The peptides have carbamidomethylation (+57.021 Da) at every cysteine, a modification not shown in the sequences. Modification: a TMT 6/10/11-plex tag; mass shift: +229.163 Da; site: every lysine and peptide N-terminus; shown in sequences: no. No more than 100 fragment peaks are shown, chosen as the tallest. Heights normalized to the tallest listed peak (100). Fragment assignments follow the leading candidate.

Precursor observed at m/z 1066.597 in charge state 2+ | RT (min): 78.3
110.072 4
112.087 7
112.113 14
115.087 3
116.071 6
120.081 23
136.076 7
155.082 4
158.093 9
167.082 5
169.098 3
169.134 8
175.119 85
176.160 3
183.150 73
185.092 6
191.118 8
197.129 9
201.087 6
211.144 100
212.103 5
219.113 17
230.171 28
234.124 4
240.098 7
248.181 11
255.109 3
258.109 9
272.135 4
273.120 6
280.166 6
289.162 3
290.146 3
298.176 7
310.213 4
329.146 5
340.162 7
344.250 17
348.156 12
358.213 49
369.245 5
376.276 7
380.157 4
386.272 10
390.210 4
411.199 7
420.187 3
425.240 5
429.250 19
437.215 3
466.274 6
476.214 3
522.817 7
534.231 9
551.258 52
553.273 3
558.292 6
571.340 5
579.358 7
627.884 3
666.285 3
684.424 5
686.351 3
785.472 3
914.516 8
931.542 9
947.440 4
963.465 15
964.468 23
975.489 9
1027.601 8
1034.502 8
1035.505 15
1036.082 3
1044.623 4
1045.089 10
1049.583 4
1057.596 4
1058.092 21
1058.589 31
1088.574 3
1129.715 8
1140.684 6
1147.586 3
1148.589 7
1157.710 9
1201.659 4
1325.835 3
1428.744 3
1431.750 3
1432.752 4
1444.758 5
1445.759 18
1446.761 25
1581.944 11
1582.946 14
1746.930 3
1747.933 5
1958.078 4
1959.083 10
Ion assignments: 175.119 y1 | 290.146 y2 | 437.215 y3 | 551.258 y4 | 666.285 y5 | 975.489 y8 | 1088.574 y9 | 1201.659 y10 | 1431.750 y12 | 1746.930 y15 | 386.272 b1 | 931.542 b6 | 1044.623 b7 | 1157.710 b8 | 579.358 b8(2+) | 627.884 b9(2+) | 1581.944 b12 | 1958.078 b15 | 158.093 y1-NH3 | 272.135 y2-H2O | 273.120 y2-NH3 | 420.187 y3-NH3 | 534.231 y4-NH3 | 571.340 b3-NH3 | 684.424 b4-NH3 | 785.472 b5-NH3 | 914.516 b6-NH3 | 1027.601 b7-NH3 | 1140.684 b8-NH3 | 1129.715 a8 | 1057.596 precursor-H2O(2+) | 1058.092 precursor-NH3(2+) | 310.213 internal LPV | 425.240 internal PVID | 686.351 internal PVIDNF | 112.087 imm(R-NH3) | 120.081 imm(F) | 230.171 cleaved tag | 1058.589 precursor-NH3(2+) iso1 | 1432.752 y12 iso1 | 1582.946 b12 iso1 | 1747.933 y15 iso1 | 1959.083 b15 iso1
Putative peptide: RTTITELLPVIDNFDR (0.99)
PTMs: only the fixed ones; Formula: C92[13C]4H159N24[15N]O29; Intensity explained: 42%; Backbone bonds with an ion: 11 of 15

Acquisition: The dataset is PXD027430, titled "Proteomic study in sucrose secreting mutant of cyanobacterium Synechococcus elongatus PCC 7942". This one is from Synechococcus elongatus PCC 7942 = FACHB-805. The sample: strain: PCC 7942. Proteolytic enzyme: trypsin. What were the spectra measured on? Q Exactive HF.